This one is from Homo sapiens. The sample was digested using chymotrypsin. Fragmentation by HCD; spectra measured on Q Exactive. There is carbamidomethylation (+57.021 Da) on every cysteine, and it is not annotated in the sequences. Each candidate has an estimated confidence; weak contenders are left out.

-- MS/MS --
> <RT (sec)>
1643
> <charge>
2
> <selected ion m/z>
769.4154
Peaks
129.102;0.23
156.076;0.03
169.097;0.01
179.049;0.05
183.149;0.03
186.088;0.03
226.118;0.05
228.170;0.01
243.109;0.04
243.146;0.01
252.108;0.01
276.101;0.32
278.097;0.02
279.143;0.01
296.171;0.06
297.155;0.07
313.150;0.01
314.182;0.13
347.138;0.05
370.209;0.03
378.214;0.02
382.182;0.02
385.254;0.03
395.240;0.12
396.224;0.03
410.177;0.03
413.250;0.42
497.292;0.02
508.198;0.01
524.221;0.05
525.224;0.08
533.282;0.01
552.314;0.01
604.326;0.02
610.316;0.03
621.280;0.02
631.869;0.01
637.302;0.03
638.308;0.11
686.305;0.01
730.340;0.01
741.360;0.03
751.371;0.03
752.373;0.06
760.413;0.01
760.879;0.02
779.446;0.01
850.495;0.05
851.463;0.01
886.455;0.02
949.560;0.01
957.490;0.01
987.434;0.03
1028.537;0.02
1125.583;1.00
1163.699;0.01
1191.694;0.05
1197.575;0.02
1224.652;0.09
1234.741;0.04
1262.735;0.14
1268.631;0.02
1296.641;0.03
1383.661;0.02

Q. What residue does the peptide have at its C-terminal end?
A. Cysteine [C].

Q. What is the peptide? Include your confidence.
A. ANKVPAAARAGAIAPC (prob. 99%)

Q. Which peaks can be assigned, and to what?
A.
internal PA 169.097
y1 179.049
b2 186.088
internal KV 228.170
internal NK 243.146
y2 276.101
b3-18 296.171
b3-17 297.155
b3 314.182
y3 347.138
a4 385.254
b4-18 395.240
b4-17 396.224
b4 413.250
b14^2 631.869
precursor-18^2 760.413
y9 886.455
y10 957.490
y11 1028.537
y12 1125.583
a13 1163.699
b13 1191.694
y13 1224.652
a14 1234.741
b14 1262.735

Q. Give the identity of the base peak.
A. Peak at m/z 1125.583, assigned y12: the last 12 residues (PAAARAGAIAPC), charge 1+.

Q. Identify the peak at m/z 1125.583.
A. The peak at m/z 1125.583 is the ion y12, which here means the last 12 residues (PAAARAGAIAPC), charge 1+.

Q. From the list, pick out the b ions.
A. b2, b3, b4, b13 and b14.

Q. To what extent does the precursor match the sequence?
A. Calculated m/z: 769.4170; error: -2.1 ppm.